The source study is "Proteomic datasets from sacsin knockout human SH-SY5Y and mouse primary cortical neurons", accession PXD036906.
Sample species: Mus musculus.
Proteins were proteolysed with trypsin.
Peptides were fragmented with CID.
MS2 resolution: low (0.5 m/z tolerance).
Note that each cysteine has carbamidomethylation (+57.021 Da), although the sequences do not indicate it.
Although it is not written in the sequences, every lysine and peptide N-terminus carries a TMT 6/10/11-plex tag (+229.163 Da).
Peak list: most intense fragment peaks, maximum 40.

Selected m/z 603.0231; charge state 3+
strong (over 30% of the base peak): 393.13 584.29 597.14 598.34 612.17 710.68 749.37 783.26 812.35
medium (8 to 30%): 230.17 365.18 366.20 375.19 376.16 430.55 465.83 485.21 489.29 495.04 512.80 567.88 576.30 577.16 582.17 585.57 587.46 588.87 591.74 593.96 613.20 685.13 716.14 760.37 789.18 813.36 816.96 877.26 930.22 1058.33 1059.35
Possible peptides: {"AALLGQFQHPNILR": "very high"}
Mods: only the fixed ones | Calculated mass: 1806.0467 Da | Neutral mass: 1806.047 Da | Residues the ladder does not order: A1-L3, L4-Q6, P10-I12
Peak assignments:
- 612.17: y5
- 597.14: precursor-H2O^3
- 749.37: y6
- 783.26: b6
- 1058.33: b8
- 816.96: b13^2
- 613.20: y5+i
- 877.26: y7
- 465.83: b7^2
- 760.37: b12^2
- 485.21: b3
- 512.80: y8^2
- 1059.35: b8+i
- 930.22: b7
- 375.19: y6^2